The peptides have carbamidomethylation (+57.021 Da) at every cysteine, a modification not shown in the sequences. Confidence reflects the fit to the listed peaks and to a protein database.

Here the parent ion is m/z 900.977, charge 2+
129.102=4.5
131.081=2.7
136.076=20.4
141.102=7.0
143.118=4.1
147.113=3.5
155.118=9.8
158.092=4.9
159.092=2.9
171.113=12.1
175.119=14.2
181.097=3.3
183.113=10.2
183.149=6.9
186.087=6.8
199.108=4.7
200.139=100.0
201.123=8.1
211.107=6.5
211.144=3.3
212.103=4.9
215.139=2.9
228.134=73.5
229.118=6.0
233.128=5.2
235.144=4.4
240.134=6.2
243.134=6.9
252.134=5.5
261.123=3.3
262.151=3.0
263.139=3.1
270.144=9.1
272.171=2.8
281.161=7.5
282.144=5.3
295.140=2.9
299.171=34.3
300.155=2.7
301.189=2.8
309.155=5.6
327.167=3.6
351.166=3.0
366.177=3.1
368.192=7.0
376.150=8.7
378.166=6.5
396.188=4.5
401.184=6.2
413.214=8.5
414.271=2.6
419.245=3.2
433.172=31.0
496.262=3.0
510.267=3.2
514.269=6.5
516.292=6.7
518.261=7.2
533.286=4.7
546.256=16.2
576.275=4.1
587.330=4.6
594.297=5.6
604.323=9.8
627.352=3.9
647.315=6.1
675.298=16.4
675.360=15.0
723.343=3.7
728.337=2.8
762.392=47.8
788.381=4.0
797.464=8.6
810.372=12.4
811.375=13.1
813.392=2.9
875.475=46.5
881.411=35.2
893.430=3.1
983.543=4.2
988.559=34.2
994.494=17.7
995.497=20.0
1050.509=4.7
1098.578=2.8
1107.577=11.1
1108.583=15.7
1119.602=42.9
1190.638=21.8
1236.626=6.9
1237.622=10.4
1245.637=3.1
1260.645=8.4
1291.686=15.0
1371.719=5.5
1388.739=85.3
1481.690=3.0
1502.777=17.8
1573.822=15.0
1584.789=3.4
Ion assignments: {"y1": 175.119, "y3": 419.245, "y4": 533.286, "y5": 604.323, "y6": 675.360, "y7": 762.392, "y8": 875.475, "y9": 988.559, "y10": 1119.602, "y11": 1190.638, "y12": 1291.686, "y13": 1388.739, "y14": 1502.777, "y15": 1573.822, "b2": 228.134, "b3": 299.171, "b4": 413.214, "b5": 510.267, "b8": 813.392, "y1-NH3": 158.092, "y13-NH3": 1371.719, "b2-NH3": 211.107, "b3-H2O": 281.161, "b3-NH3": 282.144, "b4-NH3": 396.188, "b11-H2O": 1108.583, "a2": 200.139, "int(PT-CO)": 171.113, "int(PT-H2O)": 181.097, "int(LS-H2O)": 183.113, "int(AN)": 186.087, "int(PT)": 199.108, "int(LS)": 201.123, "int(NP)": 212.103, "int(PTA-H2O)": 252.134, "int(PTA)": 270.144, "int(PTAM)": 401.184, "int(PTAML)": 514.269, "int(PTAMLL)": 627.352}
Peptide call: NIANPTAMLLSAANMLR (firm)
Modifications: none
Formula: C76H133N23O23S2
Bonds covered: 14 of 16

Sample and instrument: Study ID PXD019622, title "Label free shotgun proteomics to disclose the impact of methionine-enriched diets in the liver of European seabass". Species: Dicentrarchus labrax. Sample conditions: material: liver; time: 85 days of feeding. Proteolytic enzyme: trypsin. Acquisition was done on Q Exactive.